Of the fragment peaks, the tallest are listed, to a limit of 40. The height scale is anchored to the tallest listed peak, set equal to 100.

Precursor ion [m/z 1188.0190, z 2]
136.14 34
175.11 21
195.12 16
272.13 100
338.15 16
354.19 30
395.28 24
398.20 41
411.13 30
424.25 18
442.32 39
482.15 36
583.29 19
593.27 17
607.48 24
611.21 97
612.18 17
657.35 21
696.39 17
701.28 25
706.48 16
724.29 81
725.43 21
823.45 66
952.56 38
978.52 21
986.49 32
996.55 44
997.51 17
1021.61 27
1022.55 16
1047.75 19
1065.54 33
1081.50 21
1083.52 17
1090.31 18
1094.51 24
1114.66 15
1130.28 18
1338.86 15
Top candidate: no reliable match

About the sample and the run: In terms of species, the sample is from Mus musculus. Instrument = Orbitrap Fusion Lumos. The fragment scans are low resolution (about ±0.5 m/z).